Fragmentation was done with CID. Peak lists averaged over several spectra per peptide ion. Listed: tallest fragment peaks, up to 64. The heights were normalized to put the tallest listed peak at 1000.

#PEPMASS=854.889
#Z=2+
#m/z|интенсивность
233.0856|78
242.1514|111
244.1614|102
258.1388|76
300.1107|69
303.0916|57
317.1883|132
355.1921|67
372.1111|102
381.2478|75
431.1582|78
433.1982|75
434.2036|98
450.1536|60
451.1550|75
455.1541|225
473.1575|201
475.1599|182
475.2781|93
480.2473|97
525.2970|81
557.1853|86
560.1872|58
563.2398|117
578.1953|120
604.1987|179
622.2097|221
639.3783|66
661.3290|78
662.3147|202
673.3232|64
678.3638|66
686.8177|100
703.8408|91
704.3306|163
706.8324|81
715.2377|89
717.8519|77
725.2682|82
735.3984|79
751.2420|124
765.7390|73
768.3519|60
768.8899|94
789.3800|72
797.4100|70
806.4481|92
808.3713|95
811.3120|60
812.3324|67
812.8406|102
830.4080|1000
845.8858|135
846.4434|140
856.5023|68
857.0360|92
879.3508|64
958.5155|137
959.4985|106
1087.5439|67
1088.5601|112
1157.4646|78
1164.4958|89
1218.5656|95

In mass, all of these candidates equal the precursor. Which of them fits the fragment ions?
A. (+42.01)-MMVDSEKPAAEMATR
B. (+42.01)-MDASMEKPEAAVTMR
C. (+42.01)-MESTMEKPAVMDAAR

Answer: C ((+42.01)-MESTMEKPAVMDAAR). b and y ions matched to peaks: 2 for A, 2 for B and 13 for C.

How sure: very high
Ion assignments: 830.4080 [y(8)] | 622.2097 [b(5)] | 662.3147 [y(6)] | 473.1575 [b(4)-H2O] | 604.1987 [b(5)-H2O] | 958.5155 [y(9)] | 845.8858 [precursor-H2O++] | 317.1883 [y(3)] | 751.2420 [b(6)] | 563.2398 [y(5)] | 372.1111 [b(3)-H2O] | 1218.5656 [y(11)] | 703.8408 [y(13)++] | 431.1582 [b(7)-H2O++] | 258.1388 [internal EK] | 1087.5439 [y(10)] | 355.1921 [internal EKP] | 879.3508 [b(7)] | 768.3519 [y(14)++] | 303.0916 [b(2)]